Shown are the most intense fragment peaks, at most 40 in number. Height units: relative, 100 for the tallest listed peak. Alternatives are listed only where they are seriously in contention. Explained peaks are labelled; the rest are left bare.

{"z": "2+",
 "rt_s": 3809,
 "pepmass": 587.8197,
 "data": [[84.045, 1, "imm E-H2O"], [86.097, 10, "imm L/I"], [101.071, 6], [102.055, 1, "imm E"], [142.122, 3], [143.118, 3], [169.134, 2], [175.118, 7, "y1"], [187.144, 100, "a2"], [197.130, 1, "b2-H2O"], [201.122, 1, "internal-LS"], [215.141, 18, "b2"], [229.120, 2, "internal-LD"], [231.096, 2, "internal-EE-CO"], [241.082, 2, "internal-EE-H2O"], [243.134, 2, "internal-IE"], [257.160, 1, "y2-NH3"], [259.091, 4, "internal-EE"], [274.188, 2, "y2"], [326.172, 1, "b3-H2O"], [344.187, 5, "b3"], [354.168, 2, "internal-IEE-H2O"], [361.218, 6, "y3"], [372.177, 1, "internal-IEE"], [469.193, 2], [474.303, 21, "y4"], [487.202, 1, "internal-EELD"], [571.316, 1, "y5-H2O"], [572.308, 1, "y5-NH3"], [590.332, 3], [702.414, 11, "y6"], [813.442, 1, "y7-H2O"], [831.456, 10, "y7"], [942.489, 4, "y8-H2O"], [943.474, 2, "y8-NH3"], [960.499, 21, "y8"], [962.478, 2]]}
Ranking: {"TIEELDLSVR": "99%"}
Modified residues: none; Chemical formula: C50H87N13O19; Calculated monoisotopic mass: 1173.6241 Da; Bonds covered: 7 of 9; From protein: DNA-directed RNA polymerase subunit alpha (rpoA, Q04ML1); Precursor neutral mass: 1173.625 Da

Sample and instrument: The study covers Streptococcus pneumoniae TIGR4 and Streptococcus pneumoniae D39. Protease used: trypsin. The mass spectrometer was Q Exactive HF.